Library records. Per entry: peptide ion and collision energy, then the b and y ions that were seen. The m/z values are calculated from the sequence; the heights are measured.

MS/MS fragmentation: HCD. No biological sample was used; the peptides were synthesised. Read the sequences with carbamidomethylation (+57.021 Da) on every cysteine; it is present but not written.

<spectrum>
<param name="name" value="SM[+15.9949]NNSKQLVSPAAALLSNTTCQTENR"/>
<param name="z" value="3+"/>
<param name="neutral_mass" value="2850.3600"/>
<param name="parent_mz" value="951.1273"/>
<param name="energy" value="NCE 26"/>
<mz>175.12 235.07 289.16 418.20 509.75 519.25 601.80 637.31 647.31 662.30 672.83 708.35 718.84 764.89 806.35 807.34 821.44 873.93 908.39 972.50 1009.44 1018.50 1105.53 1123.48 1210.51 1323.60 1415.69 1436.68 1507.72 1528.78 1578.75 1641.86</mz>
<intensity>109 43 195 109 43 195 65 130 87 43 456 630 43 369 43 239 87 87 369 43 261 456 304 478 999 434 65 109 43 87 43 43</intensity>
<annotation>"y1" "b2" "y2" "y3" "b9(2+)" "y4" "b11(2+)" "b12(2+)" "y5" "y11(2+)" "b13(2+)" "b14(2+)" "y12(2+)" "b15(2+)" "b7" "y6" "b16(2+)" "y16(2+)" "y7" "b19(2+)" "y8" "b9" "b10" "y9" "y10" "y11" "b14" "y12" "y13" "b15" "y14" "b16"</annotation>
</spectrum>

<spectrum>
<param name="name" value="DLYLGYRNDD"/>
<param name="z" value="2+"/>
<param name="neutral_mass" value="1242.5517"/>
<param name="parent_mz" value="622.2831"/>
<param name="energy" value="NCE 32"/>
<mz>229.12 249.07 392.18 426.70 519.22 682.28 739.30 852.38 1015.45</mz>
<intensity>400 10 230 10 60 110 999 539 280</intensity>
<annotation>"b2" "y2" "b3" "y7(2+)" "y4" "y5" "y6" "y7" "y8"</annotation>
</spectrum>

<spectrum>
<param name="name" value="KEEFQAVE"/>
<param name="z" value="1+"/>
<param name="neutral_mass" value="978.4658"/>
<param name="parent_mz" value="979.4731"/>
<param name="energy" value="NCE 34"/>
<mz>148.06 247.13 258.14 318.17 534.26 593.29 662.31 733.35 832.42</mz>
<intensity>140 120 500 40 490 50 579 999 809</intensity>
<annotation>"y1" "y2" "b2" "y3" "b4" "y5" "b5" "b6" "b7"</annotation>
</spectrum>

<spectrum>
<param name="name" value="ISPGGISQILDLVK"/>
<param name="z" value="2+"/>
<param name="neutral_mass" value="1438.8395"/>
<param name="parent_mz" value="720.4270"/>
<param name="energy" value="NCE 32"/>
<mz>147.11 201.12 246.18 359.27 412.22 474.29 587.38 620.37 663.89 700.46 828.52 915.55 1028.64 1085.66 1142.68 1239.73 1326.76</mz>
<intensity>80 50 40 50 60 60 70 999 100 60 50 310 40 80 160 90 10</intensity>
<annotation>"y1" "b2" "y2" "y3" "b5" "y4" "y5" "y12(2+)" "y13(2+)" "y6" "y7" "y8" "y9" "y10" "y11" "y12" "y13"</annotation>
</spectrum>

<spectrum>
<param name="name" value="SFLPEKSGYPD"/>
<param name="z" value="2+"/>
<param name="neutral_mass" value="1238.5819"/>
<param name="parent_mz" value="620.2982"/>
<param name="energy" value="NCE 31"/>
<mz>231.10 235.11 348.19 394.16 446.71 503.25 666.31 789.41 795.35 846.44 892.40 1005.49 1009.50</mz>
<intensity>819 999 90 30 569 80 100 10 80 30 959 100 80</intensity>
<annotation>"y2" "b2" "b3" "y3" "y8(2+)" "y9(2+)" "y6" "b7" "y7" "b8" "y8" "y9" "b9"</annotation>
</spectrum>

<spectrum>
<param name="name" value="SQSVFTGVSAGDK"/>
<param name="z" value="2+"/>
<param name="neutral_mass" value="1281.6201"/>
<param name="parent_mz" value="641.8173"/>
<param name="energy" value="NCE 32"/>
<mz>147.11 216.10 262.14 303.13 319.16 390.20 402.20 441.22 477.23 576.30 633.32 734.37 881.44 980.50 1021.49 1067.54</mz>
<intensity>60 979 30 320 150 200 30 20 480 90 460 559 999 260 10 749</intensity>
<annotation>"y1" "b2" "y2" "b3" "y3" "y4" "b4" "y9(2+)" "y5" "y6" "y7" "y8" "y9" "y10" "b11" "y11"</annotation>
</spectrum>

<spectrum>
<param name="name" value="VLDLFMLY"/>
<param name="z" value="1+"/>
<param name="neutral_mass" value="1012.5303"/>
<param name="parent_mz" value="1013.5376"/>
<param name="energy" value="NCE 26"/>
<mz>213.16 295.17 328.19 441.27 573.27 588.34 719.38 832.46</mz>
<intensity>50 120 360 260 80 440 999 380</intensity>
<annotation>"b2" "y2" "b3" "b4" "y4" "b5" "b6" "b7"</annotation>
</spectrum>

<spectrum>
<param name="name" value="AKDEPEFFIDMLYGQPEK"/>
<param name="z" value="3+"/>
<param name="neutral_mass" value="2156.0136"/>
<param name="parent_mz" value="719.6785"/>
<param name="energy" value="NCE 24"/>
<mz>147.11 200.14 361.18 373.21 444.21 482.72 483.24 501.27 539.27 541.26 558.29 596.78 662.30 670.30 721.35 800.37 817.37 828.88 834.44 857.41 892.91 964.44 965.48 1077.53 1080.50 1192.55 1323.59 1340.66 1436.68</mz>
<intensity>110 30 50 390 70 100 60 60 60 30 529 170 170 70 999 80 180 40 300 30 40 280 230 90 260 220 170 30 70</intensity>
<annotation>"y1" "b2" "y6(2+)" "y3" "b4" "b8(2+)" "y8(2+)" "y4" "b9(2+)" "b5" "y5" "b10(2+)" "b11(2+)" "b6" "y6" "b13(2+)" "b7" "b14(2+)" "y7" "y14(2+)" "b15(2+)" "b8" "y8" "b9" "y9" "b10" "b11" "y11" "b12"</annotation>
</spectrum>

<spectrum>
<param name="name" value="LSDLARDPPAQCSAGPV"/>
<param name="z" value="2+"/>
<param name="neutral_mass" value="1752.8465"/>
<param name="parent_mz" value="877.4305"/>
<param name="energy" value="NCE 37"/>
<mz>201.12 215.14 272.16 316.15 343.20 429.23 430.23 434.73 483.26 500.27 518.77 582.80 656.37 662.82 771.40 868.45 965.51 983.46 1036.54 1164.60 1254.59 1324.63 1325.63 1411.66 1482.70 1539.72</mz>
<intensity>50 999 270 120 20 20 10 10 20 10 10 20 130 20 529 60 20 70 140 120 30 20 20 40 30 80</intensity>
<annotation>"b2" "y2" "y3" "b3" "y4" "b4" "y5" "b8(2+)" "b9(2+)" "b5" "b10(2+)" "b11(2+)" "b6" "b12(2+)" "b7" "b8" "b9" "y10" "b10" "b11" "y12" "b12" "y13" "b13" "b14" "b15"</annotation>
</spectrum>

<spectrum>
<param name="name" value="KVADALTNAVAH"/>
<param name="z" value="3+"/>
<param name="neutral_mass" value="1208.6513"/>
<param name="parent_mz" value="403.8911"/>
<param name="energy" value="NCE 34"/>
<mz>156.08 227.11 228.17 299.21 306.66 326.18 397.22 414.23 485.27 511.26 598.36 612.31 699.40</mz>
<intensity>999 719 20 80 10 180 190 120 410 160 140 80 10</intensity>
<annotation>"y1" "y2" "b2" "b3" "y6(2+)" "y3" "y4" "b4" "b5" "y5" "b6" "y6" "b7"</annotation>
</spectrum>

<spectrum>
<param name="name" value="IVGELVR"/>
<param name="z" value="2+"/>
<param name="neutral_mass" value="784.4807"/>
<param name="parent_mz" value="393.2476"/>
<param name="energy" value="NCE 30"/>
<mz>175.12 213.16 274.19 387.27 399.22 516.31 573.34 672.40</mz>
<intensity>70 90 10 80 20 20 999 300</intensity>
<annotation>"y1" "b2" "y2" "y3" "b4" "y4" "y5" "y6"</annotation>
</spectrum>